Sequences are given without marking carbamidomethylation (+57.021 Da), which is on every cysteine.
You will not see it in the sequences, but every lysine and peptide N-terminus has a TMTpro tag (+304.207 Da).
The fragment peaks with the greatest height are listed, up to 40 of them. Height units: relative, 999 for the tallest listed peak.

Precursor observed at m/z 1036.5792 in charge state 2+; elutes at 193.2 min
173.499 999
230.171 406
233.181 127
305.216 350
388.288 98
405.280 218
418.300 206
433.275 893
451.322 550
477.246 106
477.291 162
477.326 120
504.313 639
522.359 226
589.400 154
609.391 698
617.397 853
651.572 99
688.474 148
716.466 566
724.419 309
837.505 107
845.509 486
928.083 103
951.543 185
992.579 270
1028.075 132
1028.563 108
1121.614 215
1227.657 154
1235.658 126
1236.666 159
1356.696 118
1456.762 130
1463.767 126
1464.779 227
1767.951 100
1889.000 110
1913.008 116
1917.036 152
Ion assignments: y1 at 451.322, y2 at 522.359, y3 at 609.391, y4 at 724.419, y5 at 837.505, y6 at 951.543, y8 at 1227.657, y9 at 1356.696, b1 at 433.275, b2 at 504.313, b3 at 617.397, b4 at 716.466, b5 at 845.509, b6 at 992.579, b7 at 1121.614, b8 at 1235.658, b10 at 1463.767, a1 at 405.280, a3 at 589.400, a4 at 688.474, precursor-NH3 2+ at 1028.075, intact tag at 305.216, b8 isotope at 1236.666
Peptide call: QALVEFENIDSAK
Posterior probability: 99%
Competing matches: -
PTMs: only the fixed ones
Precursor mass error: -0.4 ppm
Share of listed intensity explained: 70%
Source protein: Heterogeneous nuclear ribonucleoprotein L-like (Hnrnpll, Q921F4)
Protein positions: 162-174
Order not fixed by the main ion series: none

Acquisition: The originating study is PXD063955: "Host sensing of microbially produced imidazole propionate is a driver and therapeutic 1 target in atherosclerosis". Sample: Mus musculus. Protease for the digest: trypsin. Fragment spectra were generated by HCD and measured on Orbitrap Fusion.